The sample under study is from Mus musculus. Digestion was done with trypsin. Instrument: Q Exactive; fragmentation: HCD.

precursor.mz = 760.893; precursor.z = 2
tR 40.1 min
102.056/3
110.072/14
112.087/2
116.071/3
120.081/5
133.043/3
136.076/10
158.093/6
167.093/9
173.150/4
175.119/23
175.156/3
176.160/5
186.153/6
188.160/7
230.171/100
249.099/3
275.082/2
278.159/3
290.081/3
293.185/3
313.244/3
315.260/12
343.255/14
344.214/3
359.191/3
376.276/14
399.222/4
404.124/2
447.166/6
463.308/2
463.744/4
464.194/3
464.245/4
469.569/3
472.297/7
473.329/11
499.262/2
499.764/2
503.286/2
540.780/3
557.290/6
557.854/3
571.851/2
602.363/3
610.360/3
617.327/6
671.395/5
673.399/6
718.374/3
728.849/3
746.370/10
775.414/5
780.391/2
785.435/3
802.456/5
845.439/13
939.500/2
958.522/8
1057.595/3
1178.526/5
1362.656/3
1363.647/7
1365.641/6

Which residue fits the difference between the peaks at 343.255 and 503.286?
It works out to 160.031, which fits cysteine (C) with carbamidomethylation (residue mass 160.031).

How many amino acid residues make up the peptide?
10 residues in total.

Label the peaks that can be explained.
y1 175.119, y3 464.194, y6 775.414, y9 1178.526, b1 343.255, b2 503.286, b3 617.327, b4 746.370, b5 845.439, b6 958.522, b7 1057.595, y1-NH3 158.093, y3-NH3 447.166, a1 315.260, a4 718.374, internal C(+57.02)NQ(+0.98) 404.124, immonium E 102.056, immonium R-NH3 112.087, immonium C(cam) 133.043, whole tag 230.171

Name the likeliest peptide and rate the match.
(+229.16)-IC(+57.02)NQ(+0.98)VLVC(+57.02)ER 95%